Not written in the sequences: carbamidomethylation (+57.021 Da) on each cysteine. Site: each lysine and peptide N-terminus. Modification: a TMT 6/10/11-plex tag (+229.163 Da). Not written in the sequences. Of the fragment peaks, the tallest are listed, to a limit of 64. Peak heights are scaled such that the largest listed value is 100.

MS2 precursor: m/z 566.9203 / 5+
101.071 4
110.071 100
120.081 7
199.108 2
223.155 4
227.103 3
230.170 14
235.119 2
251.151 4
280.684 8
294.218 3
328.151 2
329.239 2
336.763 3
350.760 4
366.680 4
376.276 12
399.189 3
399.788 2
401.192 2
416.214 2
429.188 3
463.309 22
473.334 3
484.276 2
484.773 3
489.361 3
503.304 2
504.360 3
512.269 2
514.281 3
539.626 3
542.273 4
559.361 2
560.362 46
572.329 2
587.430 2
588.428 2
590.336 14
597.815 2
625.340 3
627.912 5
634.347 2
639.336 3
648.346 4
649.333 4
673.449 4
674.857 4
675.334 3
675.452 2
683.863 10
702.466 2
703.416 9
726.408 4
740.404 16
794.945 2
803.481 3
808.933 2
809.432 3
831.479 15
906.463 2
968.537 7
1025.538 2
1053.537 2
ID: VSSSIQHPETALHISGFHLPSK
Match probability: 99%
Alternatives: none
Modifications: only the fixed ones
Chemical formula: C122[13C]8H206N32[15N]2O36
Monoisotopic mass: 2829.5543 Da
Error: +3.8 ppm
Explained intensity: 84%
Backbone bonds with an ion: 16 of 21
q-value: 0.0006
Observed mass: 2829.565 Da
Stretches of unproven order: P8-E9, I14-G16, F17-H18
Labelled peaks:
| m/z | ion |
|---|---|
| 101.071 | imm Q |
| 110.071 | imm H |
| 120.081 | imm F |
| 199.108 | int PE-CO |
| 223.155 | y2-H2O++ |
| 227.103 | int PE |
| 230.170 | tag ion |
| 235.119 | int HP |
| 251.151 | int LH |
| 280.684 | y3++ |
| 328.151 | int PET |
| 329.239 | b1 |
| 376.276 | y1 |
| 399.189 | int PETA |
| 416.214 | int SSIQ |
| 429.188 | int SGFH |
| 463.309 | y2 |
| 484.773 | b7++ |
| 503.304 | b3 |
| 512.269 | int PETAL |
| 539.626 | b13+++ |
| 560.362 | y3 |
| 572.329 | b4-H2O |
| 590.336 | b4 |
| 597.815 | b9++ |
| 625.340 | b16+++ |
| 639.336 | b10-H2O++ |
| 648.346 | b10++ |
| 649.333 | int PETALH |
| 673.449 | y4 |
| 674.857 | b11-H2O++ |
| 683.863 | b11++ |
| 703.416 | b5 |
| 740.404 | b12++ |
| 803.481 | a6 |
| 808.933 | b13++ |
| 809.432 | b13++ isotope |
| 831.479 | b6 |
| 968.537 | b7 |

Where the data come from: Species: Mus musculus. The proteins were cleaved with trypsin. Tandem mass spectra were obtained on LTQ Orbitrap Elite by means of HCD fragmentation.